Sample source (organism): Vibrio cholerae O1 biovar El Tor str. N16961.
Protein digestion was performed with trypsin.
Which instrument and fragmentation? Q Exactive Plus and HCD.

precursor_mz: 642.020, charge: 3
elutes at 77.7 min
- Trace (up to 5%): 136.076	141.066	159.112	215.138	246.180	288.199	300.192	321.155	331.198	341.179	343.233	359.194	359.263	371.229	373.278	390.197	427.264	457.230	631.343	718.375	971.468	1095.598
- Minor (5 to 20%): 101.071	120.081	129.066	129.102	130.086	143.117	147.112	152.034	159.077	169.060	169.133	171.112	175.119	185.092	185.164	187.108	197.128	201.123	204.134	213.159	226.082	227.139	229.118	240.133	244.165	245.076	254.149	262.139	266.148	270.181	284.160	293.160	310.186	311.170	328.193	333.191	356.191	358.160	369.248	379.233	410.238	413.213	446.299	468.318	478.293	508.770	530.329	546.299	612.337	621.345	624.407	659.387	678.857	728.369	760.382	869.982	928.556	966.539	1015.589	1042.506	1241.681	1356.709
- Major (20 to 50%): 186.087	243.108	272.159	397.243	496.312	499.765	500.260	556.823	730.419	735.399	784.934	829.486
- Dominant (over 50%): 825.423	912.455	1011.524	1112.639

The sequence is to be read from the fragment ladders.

The precursor m/z of 642.020 at charge 3+ translates to a neutral mass of 1923.038 Da.

y-ion ladder, read starting at the C-terminus, from H2O plus a proton (19.018):
y1 147.112: +128.094 = K
y2 262.139: +115.027 = D
y3 390.197: +128.058 = Q
y4 546.299: +156.102 = R
y5 659.387: +113.088 = L/I
y6 730.419: +71.032 = A
y7 829.486: +99.067 = V
y8 928.556: +99.070 = V
y9 1015.589: +87.033 = S
y10 1112.639: +97.050 = P
y11 1241.681: +129.042 = E
y12 1356.709: +115.028 = D
Last y ion to whole peptide (MH+): 567.34 = a gap (residues unknown)

b series, read from the N-terminus, starting from a proton (1.007):
b2 186.087: +185.080 = a gap that may be A + N, or G + Q (this step gives no order)
b3 243.108: +57.021 = G
b4 356.191: +113.083 = L/I

Given the precursor mass, the b ion at 356.191 and the y ion at 1356.709 break bonds that are 212.15 apart: a gap that may be L/I + V (this step gives no order)

Reading, N- to C-terminus: [gap 185.080]GL[gap 212.15]DEPSVVALRQDK (unresolved stretches are given as masses). L is written for L/I.

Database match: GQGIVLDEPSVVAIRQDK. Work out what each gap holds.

GQ accounts for the 185.080 gap (calc. 185.080).
VL accounts for the 212.15 gap (calc. 212.152).
The peptide's calculated mass is 1923.043 Da.

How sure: 0.99
Peak annotations:
immonium Q	101.07
y1-H2O	129.10
y1-NH3	130.09
y1	147.11
b2-NH3	169.06
b2	186.09
b3-NH3	226.08
b3	243.11
y2	262.14
int(PSV-H2O)	266.15
int(GIV)	270.18
int(PSV)	284.16
b4	356.19
int(LDE)	358.16
y3	390.20
int(VLDE)	457.23
y4	546.30
y10²⁺	556.82
y11-H2O²⁺	612.34
y11²⁺	621.35
y5	659.39
y12²⁺	678.86
y6	730.42
y13²⁺	735.40
y14²⁺	784.93
y7	829.49
y16²⁺	869.98
y8	928.56
y9	1015.59
y10	1112.64
y11	1241.68
y12	1356.71